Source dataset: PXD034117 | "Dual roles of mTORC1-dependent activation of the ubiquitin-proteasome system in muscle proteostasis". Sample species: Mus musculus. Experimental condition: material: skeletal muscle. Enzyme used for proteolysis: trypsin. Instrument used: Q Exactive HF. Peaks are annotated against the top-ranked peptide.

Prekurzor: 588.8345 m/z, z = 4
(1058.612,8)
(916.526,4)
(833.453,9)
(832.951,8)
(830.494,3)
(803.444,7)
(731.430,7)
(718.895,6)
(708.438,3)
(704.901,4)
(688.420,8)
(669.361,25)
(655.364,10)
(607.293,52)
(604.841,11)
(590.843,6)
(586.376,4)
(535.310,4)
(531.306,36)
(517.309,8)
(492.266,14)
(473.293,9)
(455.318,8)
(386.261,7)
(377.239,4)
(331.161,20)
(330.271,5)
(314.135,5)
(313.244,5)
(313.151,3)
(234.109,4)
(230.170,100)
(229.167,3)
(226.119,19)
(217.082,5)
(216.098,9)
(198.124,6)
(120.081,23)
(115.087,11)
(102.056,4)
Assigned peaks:
y2+ +QS: 234.109
y3+ +P: 331.161
y4+ +K(tmt): 688.420
y5+ +D: 803.444
y6+ +I: 916.526
b1+ +(tmt)-F: 377.239
b2+ +D: 492.266
b3+ +D: 607.293
b5++ +PK(tmt): 531.306
b6++ +F: 604.841
b7++ +E: 669.361
b8++ +V: 718.895
b10++ +ID: 832.951
y2-H2O+: 216.098
y2-NH3+: 217.082
y3-H2O+: 313.151
y3-NH3+: 314.135
internal PQ-CO: 198.124
internal PQ: 226.119
internal PK(tmt): 455.318
internal DK(tmt): 473.293
internal IDK(tmt): 586.376
internal PK(tmt)FE: 731.430
internal PK(tmt)FEV: 830.494
imm. E: 102.056
imm. F: 120.081
tag ion: 230.170
b10++ isotope: 833.453
Match: (tmt)-FDDPK(tmt)FEVIDK(tmt)PQS 0.99
Calculated monoisotopic mass: 2351.2981 Da | Intensity explained: 85% | Bond coverage: 11 of 13 | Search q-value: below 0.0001 | Organism: Mus musculus | Neutral mass: 2351.309 Da